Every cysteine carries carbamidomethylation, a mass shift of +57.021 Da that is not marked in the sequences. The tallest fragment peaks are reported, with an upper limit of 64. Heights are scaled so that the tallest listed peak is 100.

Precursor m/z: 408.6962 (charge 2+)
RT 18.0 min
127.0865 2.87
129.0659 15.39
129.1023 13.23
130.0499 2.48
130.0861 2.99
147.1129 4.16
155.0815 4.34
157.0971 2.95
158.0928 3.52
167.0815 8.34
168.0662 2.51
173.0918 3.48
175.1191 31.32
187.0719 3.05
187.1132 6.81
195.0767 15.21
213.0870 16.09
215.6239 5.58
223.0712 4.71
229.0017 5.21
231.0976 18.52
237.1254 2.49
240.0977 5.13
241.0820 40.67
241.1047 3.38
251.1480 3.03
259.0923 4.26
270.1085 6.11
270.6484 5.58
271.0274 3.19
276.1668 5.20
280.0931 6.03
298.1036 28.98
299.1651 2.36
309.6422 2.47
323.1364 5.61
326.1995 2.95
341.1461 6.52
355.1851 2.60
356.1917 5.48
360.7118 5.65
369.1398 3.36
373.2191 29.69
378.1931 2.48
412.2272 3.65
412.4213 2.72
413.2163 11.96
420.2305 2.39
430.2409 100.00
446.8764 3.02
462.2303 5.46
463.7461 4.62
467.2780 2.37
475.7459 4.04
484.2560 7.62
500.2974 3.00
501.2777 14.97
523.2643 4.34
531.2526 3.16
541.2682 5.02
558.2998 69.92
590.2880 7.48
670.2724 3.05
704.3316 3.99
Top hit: EEGAGPTR - 99%
Chemical formula: C32H53N11O14
Monoisotopic mass: 815.3773 Da
Mass error: +0.6 ppm
Share of listed intensity explained: 68%
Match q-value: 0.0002
What each peak is: 430.2409 is y(4), 558.2998 is y(6), 241.0820 is b(2)-H2O, 175.1191 is y(1), 373.2191 is y(3), 298.1036 is b(3)-H2O, 231.0976 is a(2), 129.0659 is int GA, 501.2777 is y(5), 413.2163 is y(4)-NH3, 484.2560 is y(5)-NH3, 215.6239 is y(4)^2, 270.6484 is y(6)-H2O^2, 356.1917 is y(3)-NH3, 276.1668 is y(2), 541.2682 is y(6)-NH3, 155.0815 is int GP, 259.0923 is b(2), 412.2272 is y(4)-H2O, 158.0928 is y(1)-NH3, 369.1398 is b(4)-H2O, 187.0719 is int EG, 127.0865 is int GP-CO

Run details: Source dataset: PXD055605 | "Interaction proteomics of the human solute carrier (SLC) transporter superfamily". Origin (species): Homo sapiens. Proteins were digested with trypsin. Setup: Q Exactive, HCD.